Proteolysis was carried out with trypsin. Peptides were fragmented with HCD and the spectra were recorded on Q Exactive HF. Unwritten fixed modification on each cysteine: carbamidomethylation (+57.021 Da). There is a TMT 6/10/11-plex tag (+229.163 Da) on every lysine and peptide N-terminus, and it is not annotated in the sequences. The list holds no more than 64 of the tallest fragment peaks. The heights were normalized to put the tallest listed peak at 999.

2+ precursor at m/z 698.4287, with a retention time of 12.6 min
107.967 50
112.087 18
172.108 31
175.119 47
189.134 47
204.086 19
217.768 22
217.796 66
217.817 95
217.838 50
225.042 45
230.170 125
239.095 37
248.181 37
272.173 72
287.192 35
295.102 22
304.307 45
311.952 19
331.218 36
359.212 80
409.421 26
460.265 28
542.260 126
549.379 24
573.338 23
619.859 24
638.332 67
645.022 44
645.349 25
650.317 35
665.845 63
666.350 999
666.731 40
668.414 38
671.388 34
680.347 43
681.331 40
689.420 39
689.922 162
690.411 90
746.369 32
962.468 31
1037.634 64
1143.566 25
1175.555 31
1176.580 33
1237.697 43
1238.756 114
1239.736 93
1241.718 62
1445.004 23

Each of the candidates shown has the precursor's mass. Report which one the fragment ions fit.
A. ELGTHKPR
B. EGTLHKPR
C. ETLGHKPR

Chosen: C (ETLGHKPR). Ion matches (b and y): 4 for A, 4 for B and 6 for C.

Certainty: 95%
Interpreted peaks:
R-NH3 immonium	112.087
y1	175.119
tag ion	230.170
y2	272.173
a1	331.218
b1	359.212
b2	460.265
b3	573.338
precursor-H2O²⁺	689.420
precursor-NH3²⁺	689.922
y7	1037.634